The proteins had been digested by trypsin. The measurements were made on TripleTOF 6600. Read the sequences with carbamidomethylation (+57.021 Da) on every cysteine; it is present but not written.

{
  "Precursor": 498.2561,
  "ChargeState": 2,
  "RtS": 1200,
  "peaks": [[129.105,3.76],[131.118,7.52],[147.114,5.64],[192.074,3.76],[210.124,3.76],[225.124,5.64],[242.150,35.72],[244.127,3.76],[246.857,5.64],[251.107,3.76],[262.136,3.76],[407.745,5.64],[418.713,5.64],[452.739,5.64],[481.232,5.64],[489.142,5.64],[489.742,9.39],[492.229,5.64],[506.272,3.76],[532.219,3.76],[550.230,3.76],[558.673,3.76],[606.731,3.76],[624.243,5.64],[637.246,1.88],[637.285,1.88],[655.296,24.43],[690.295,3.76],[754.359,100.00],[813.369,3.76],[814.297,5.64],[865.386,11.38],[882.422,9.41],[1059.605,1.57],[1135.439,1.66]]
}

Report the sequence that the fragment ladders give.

Precursor: m/z 498.2561; charge: 2+; neutral mass: 994.498 Da.

From the C-terminus, the y series, with water plus one proton (19.018) as its origin:
y1 147.114: +128.096 = K
y2 262.136: +115.022 = D
y4 492.229: +230.093 = a gap that fits E + T, or M + V (order open)
y5 655.296: +163.067 = Y
y6 754.359: +99.063 = V
y7 882.422: +128.063 = Q
MH+ minus the last y ion: 113.08 = L/I

What the steps support is LQVY<230.093>DK; they leave the rest open. Leu and Ile weigh the same, so both are written L.

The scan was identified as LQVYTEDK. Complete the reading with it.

- TE: calculated 230.090, observed 230.093
The peptide's calculated mass is 994.497 Da.

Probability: 0.99
Fragment ions: 147.11: y1 | 225.12: b2-NH3 | 242.15: b2 | 244.13: y2-H2O | 262.14: y2 | 489.74: p-NH3^2+ | 492.23: y4 | 637.29: y5-H2O | 655.30: y5 | 754.36: y6 | 865.39: y7-NH3 | 882.42: y7